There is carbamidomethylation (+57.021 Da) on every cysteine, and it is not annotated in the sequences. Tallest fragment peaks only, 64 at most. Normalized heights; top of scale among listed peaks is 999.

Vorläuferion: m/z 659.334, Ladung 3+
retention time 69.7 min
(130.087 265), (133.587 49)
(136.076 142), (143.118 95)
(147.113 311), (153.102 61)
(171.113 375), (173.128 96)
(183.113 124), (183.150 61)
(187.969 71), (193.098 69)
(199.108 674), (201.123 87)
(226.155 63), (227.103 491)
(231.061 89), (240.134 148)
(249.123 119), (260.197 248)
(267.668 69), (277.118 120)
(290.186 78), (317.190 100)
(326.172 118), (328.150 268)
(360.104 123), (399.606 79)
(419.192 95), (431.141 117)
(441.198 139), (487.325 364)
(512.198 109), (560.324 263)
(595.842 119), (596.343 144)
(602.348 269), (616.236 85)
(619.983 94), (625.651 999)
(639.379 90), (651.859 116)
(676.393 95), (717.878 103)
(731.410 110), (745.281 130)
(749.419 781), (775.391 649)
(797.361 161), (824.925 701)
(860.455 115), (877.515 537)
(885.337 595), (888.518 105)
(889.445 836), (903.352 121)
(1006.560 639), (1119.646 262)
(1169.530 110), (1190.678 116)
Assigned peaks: 147.113 = y1 +K | 260.197 = y2 +L | 487.325 = y4 +K[Formyl]A | 602.348 = y5 +D | 749.419 = y6 +F | 877.515 = y7 +K | 1006.560 = y8 +E | 1119.646 = y9 +L | 560.324 = y9++ | 1190.678 = y10 +A | 595.842 = y10++ | 717.878 = y12++ +DE | 775.391 = y13++ +D | 824.925 = y14++ +V | 889.445 = y15++ +E | 625.651 = y16+++ +P | 199.108 = b2 +TP | 328.150 = b3 +E | 130.087 = y1-NH3 | 731.410 = y6-H2O | 171.113 = a2 | 227.103 = internal-PE | 231.061 = internal-DD | 326.172 = internal-PEV | 360.104 = internal-DDE | 419.192 = internal-FDK[Formyl] | 431.141 = internal-DDEA | 441.198 = internal-PEVD | 596.343 = y10++ isotope
Candidate: TPEVDDEALEKFDK[Formyl]ALK
Confidence in the match: 90%
Other contenders: n/a
PTMs: formylation on K14 | Calculated monoisotopic mass: 1974.9786 Da | Explained intensity: 74% | Cleavages seen: 14 of 16 | Protein: Beta-lactoglobulin (LGB, P02754) | Residues: 141-157

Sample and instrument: The sample originates from Mus musculus. Experimental condition: material: soleus muscle fiber sarcoplasm, laser-microdissected; extract: tryptic digest. Protease for the digest: trypsin. Acquisition instrument: Q Exactive.